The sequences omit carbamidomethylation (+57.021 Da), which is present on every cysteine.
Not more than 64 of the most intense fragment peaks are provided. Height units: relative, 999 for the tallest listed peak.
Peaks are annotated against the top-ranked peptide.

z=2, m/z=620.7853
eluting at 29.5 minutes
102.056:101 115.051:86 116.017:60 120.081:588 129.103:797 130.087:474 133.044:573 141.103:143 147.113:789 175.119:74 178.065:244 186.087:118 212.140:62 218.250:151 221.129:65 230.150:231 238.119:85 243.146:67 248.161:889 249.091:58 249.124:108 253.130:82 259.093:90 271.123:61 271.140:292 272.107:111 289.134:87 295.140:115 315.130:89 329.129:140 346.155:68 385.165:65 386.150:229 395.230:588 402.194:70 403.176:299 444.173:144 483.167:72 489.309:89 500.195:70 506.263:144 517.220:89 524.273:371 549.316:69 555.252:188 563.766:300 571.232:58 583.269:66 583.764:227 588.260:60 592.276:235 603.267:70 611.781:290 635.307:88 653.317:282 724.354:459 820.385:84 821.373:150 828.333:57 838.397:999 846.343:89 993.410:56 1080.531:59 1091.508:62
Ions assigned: 147.113 y1 +K, 248.161 y2 +T, 395.230 y3 +F, 524.273 y4 +E, 653.317 y5 +E, 724.354 y6 +A, 838.397 y7 +N, 1080.531 y8 +K[GG], 403.176 b2 +CK[GG], 517.220 b3 +N, 588.260 b4 +A, 846.343 b6 +EE, 993.410 b7 +F, 129.103 y1-H2O, 130.087 y1-NH3, 230.150 y2-H2O, 506.263 y4-H2O, 635.307 y5-H2O, 820.385 y7-H2O, 821.373 y7-NH3, 385.165 b2-H2O, 386.150 b2-NH3, 500.195 b3-NH3, 571.232 b4-NH3, 828.333 b6-H2O, 133.044 a1, 611.781 p-H2O++, 186.087 internal NA, 221.129 internal FT-CO, 249.124 internal FT, 259.093 internal EE, 315.130 internal NAE, 444.173 internal NAEE, 102.056 immonium E, 120.081 immonium F
Peptide: CK[GG]NAEEFTK [99%]
Modifications: a diglycine remnant of ubiquitin on K2; Elemental formula: C51H81N15O19S; Calculated mass: 1239.5554 Da; Observed mass: 1239.556 Da; Stretches of unproven order: none

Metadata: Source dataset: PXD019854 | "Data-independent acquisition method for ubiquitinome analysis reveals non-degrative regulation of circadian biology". The sample comes from Homo sapiens. Experimental condition: strain: U2OS; material: cells; treatment: MG132 (proteasome inhibitor); dose: 10 µM; time: 4 h; medium: DMEM with 10% fetal bovine serum; extract: diGly (K-ε-GG) antibody enrichment; fraction: pool P2. The digest was prepared with trypsin. Spectra from Q Exactive, fragmentation method HCD.